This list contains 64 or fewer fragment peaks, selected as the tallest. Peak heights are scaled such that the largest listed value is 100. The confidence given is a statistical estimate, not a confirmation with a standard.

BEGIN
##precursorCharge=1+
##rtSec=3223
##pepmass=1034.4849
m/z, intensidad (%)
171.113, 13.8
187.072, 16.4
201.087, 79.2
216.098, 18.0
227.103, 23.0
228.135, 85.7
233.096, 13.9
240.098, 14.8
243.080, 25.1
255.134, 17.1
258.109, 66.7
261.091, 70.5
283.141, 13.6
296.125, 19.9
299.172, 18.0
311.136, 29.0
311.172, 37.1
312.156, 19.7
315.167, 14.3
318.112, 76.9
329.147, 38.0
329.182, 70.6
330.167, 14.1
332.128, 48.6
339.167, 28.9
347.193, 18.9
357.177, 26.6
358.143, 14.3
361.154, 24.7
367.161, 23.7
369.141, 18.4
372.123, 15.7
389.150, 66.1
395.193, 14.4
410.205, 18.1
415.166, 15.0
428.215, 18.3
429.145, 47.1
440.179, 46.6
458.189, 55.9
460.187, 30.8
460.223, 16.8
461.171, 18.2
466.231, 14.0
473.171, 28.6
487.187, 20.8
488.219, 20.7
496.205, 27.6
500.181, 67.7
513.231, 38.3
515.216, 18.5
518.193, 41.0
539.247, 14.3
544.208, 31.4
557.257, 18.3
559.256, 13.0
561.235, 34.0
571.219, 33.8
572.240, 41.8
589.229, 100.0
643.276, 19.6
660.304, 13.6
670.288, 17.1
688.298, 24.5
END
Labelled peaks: {"347.193": "y(3)", "201.087": "b(2)", "332.128": "b(3)", "461.171": "b(4)", "518.193": "b(5)", "589.229": "b(6)", "688.298": "b(7)", "329.182": "y(3)-H2O", "500.181": "b(5)-H2O", "571.219": "b(6)-H2O", "670.288": "b(7)-H2O", "561.235": "a(6)", "660.304": "a(7)", "228.135": "int GAV", "240.098": "int EGA-H2O", "258.109": "int EGA", "299.172": "int AVQ", "315.167": "int VQS", "318.112": "int MEG", "357.177": "int EGAV", "389.150": "int MEGA"}
Best candidate: AEMEGAVQSI (confident)
PTMs: none | Molecular formula: C42H71N11O17S | Theoretical neutral mass: 1033.4750 Da | Precursor mass error: +2.5 ppm | Intensity explained: 47% | Bonds covered: 6 of 9 | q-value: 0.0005 | Protein's organism: Homo sapiens | Neutral mass: 1033.478 Da

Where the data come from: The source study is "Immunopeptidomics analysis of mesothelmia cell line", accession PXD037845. Derived from Homo sapiens. The peptides went into the measurement without being digested by a protease. What were the spectra measured on? Orbitrap Fusion.